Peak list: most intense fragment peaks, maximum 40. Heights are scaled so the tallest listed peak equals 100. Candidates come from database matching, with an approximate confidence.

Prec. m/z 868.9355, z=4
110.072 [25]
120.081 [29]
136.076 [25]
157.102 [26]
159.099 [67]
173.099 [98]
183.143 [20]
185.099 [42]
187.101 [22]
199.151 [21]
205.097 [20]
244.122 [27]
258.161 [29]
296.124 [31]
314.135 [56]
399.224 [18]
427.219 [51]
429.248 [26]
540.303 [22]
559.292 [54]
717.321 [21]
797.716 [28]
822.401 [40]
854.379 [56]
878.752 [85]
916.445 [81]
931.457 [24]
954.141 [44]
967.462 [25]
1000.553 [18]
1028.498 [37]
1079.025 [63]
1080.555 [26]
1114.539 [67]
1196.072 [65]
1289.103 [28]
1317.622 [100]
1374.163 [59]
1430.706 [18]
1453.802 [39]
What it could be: {"VSPSEIILGWYATGHDITEHSVLIHEYYSR": "good, 90%"}
Modified residues: none; Molecular formula: C159H234N40O48; Precursor error: +0.9 ppm; Share of listed intensity explained: 63%; Bonds covered: 13 of 29; Observed mass: 3471.713 Da; Residues whose order the peaks leave open: V1-I6, G14-H15, D16-V22, E26-R30
Fragment matches:
Imm-H 110.072
Imm-Y 136.076
internal PSE-H2O 296.124
internal PSE 314.135
internal PSEI 427.219
internal PSEII 540.303
y5 717.321
y20³⁺ 797.716
y6 854.379
y22³⁺ 878.752
y23³⁺ 916.445
y15²⁺ 931.457
y24³⁺ 954.141
y7 967.462
y17²⁺ 1028.498
y18²⁺ 1079.025
y8 1080.555
y19²⁺ 1114.539
y20²⁺ 1196.072
y21²⁺ 1289.103
y22²⁺ 1317.622
y23²⁺ 1374.163
y24²⁺ 1430.706

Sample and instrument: The sample was sourced from Gallus gallus. The study asks how chicken astrovirus infection, linked to white chick syndrome, changes the spleen proteome. Twenty-one-day-old specific-pathogen-free White Leghorn chickens were orally infected with the virus or given PBS, and spleens taken 4 days later were compared by label-free quantitative proteomics and integrated with earlier RNA-seq data. Sample details: strain: specific-pathogen-free White Leghorn; material: spleen; time: 4 days post-infection. Enzymatic digestion was performed using trypsin. Which instrument? Q Exactive.